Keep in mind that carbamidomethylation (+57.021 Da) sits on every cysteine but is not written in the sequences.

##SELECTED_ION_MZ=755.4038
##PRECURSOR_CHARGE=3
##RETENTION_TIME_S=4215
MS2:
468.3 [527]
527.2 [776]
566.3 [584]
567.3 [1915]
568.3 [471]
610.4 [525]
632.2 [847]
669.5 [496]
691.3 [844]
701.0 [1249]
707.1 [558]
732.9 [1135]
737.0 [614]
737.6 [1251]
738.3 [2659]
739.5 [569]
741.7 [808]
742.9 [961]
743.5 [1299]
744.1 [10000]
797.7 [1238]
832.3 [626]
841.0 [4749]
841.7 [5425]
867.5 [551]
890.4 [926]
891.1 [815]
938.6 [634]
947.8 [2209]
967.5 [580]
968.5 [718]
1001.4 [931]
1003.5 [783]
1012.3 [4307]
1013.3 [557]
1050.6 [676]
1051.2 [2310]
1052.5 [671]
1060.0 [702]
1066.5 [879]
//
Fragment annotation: y15++ 841.0, y18++ 1012.3, y6+ 738.3, y17++ 947.8, b5-NH3+ 567.3, y14++ 797.7, b18-H2O++ or b18-NH3++ 1001.4, y16++ 890.4, b10-H2O+ 1066.5, b9-NH3+ 968.5, b19-H2O++ 1050.6, y9+ 1052.5, b5-H2O+ 566.3, b9-H2O+ 967.5, y6+ isotope 739.5, y7+ 867.5, y5+ 610.4, b5-NH3+ isotope 568.3
Plausible peptides:
1) QLENVSSNIVKNAEQHNLVK, 99%
Calculated monoisotopic mass: 2263.1921 Da
Bond coverage: 9 of 19
From protein: Small ribosomal subunit protein uS10 (RPS20, P38701)
Protein positions: 33-52
Neutral mass: 2263.190 Da
Order not fixed by the main ion series: Q1-L2, S7-K11, N12-A13, H16-K20

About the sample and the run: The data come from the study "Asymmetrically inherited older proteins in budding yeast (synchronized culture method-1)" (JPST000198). This sample is of Saccharomyces cerevisiae origin. The sample: material: mother cells; treatment: alpha-factor synchronization; time: one cell cycle after G1 release; fraction: fraction 15. The proteins were cleaved with trypsin. Measured on LTQ Orbitrap. Expect fragment mass errors of up to 0.5 m/z.